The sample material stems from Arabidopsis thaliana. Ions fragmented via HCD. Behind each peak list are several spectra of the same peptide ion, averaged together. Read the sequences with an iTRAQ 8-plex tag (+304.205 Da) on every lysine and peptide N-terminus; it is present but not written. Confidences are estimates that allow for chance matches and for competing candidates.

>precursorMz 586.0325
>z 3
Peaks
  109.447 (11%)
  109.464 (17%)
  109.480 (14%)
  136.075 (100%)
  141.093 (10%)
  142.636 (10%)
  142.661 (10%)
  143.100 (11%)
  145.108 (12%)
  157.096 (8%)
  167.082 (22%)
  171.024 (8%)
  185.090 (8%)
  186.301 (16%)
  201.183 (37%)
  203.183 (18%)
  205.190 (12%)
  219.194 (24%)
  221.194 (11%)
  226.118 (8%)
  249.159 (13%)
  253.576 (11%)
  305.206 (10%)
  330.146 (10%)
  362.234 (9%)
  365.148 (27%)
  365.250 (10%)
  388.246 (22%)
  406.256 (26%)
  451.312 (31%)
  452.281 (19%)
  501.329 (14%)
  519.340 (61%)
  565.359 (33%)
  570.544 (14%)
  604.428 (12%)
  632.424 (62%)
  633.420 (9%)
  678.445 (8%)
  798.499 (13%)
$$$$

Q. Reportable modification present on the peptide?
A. Negative.

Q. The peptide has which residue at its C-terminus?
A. Residue: lysine (K).

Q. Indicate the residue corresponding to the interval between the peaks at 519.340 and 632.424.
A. gap=113.084; residue=leucine or isoleucine (L/I); residue mass=113.084

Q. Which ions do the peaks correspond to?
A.
* 451.31 = y1 +K
* 565.36 = y2 +N
* 678.45 = y3 +L
* 406.26 = b1 +T
* 519.34 = b2 +L
* 632.42 = b3 +L
* 501.33 = b2-H2O
* 798.50 = b5-H2O
* 604.43 = a3
* 157.10 = PS-CO internal
* 167.08 = PS-H2O internal
* 185.09 = PS internal
* 136.08 = imm Y
* 305.21 = intact tag
* 633.42 = b3 iso1

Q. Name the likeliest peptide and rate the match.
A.
- TLLPSVYLNK: confident, 99%